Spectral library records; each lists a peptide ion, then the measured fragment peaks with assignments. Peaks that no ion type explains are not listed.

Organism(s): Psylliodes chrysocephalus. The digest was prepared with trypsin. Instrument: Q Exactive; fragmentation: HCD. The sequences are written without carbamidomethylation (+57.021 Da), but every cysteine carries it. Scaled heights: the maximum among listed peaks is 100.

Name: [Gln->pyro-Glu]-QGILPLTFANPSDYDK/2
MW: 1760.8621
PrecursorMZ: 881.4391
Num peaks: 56
129.102 4 y(1)-H2O
130.086 4 y(1)-NH3
136.076 2 immonium Y
147.113 8 y(1)
183.149 73 int. LP-CO
211.144 40 int. LP
215.139 4 int. LT
221.128 3 int. TF-CO
249.123 4 int. TF
254.150 14 a(3)
262.140 10 y(2)
282.110 1 int. PSD-H2O
282.145 11 b(3)
284.196 4 int. GIL
294.181 44 int. PLT-H2O
300.118 5 int. PSD
312.191 54 int. PLT
320.160 3 int. TFA
333.154 1 int. FAN
367.234 35 a(4)
395.229 56 b(4)
414.160 3 int. NPSD
425.204 19 y(3)
425.273 2 int. LPLT
434.203 4 int. TFAN
459.260 5 int. PLTF
463.180 3 int. PSDY
464.287 3 a(5)
492.282 23 b(5)
530.296 12 int. PLTFA
540.229 9 y(4)
577.373 4 a(6)
578.209 15 int. PSDYD
605.367 6 b(6)
626.795 1 y(11)-H2O++
644.340 15 int. PLTFAN
675.322 31 y(12)-H2O++
684.328 52 y(12)++
688.405 9 b(7)-H2O
706.414 4 b(7)
724.315 100 y(6)
731.864 1 y(13)-H2O++
740.868 6 y(13)++
820.351 3 y(7)-H2O
835.469 4 b(8)-H2O
838.358 46 y(7)
891.379 1 y(8)-H2O
909.395 48 y(8)
1056.463 57 y(9)
1139.499 3 y(10)-H2O
1140.498 3 y(10)-H2O iso1
1157.510 91 y(10)
1252.583 1 y(11)-H2O
1270.593 18 y(11)
1349.637 9 y(12)-H2O
1367.647 78 y(12)
Confidence: almost certain, 99%

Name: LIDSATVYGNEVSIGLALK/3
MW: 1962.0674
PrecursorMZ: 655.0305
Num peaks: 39
136.076 59 immonium Y
143.118 26 int. IG-CO
147.113 23 y(1)
171.113 13 int. IG
172.072 7 int. GN
173.128 39 int. TV-CO
199.181 61 a(2)
201.123 37 int. TV
216.098 10 int. NE-CO
221.092 6 int. YG
227.176 21 b(2)
229.119 10 int. ID
242.151 14 int. GLA
244.092 8 int. NE
260.197 17 y(2)
263.138 3 int. VY
300.192 4 int. VSI
301.115 8 int. GNE
331.234 18 y(3)
335.134 8 int. YGN
342.202 9 b(3)
375.150 7 int. DSAT
444.315 7 y(4)
464.177 9 int. YGNE
501.341 42 y(5)
583.308 11 b(6)-H2O
601.318 8 b(6)
614.422 20 y(6)
682.378 14 b(7)-H2O
700.385 9 b(7)
701.457 100 y(7)
800.526 36 y(8)
929.561 8 y(9)
1016.519 14 b(10)-H2O
1043.597 9 y(10)
1083.590 7 y(11)-NH3
1100.636 19 y(11)
1163.546 6 b(11)
1263.694 13 y(12)
Confidence: almost certain, 99%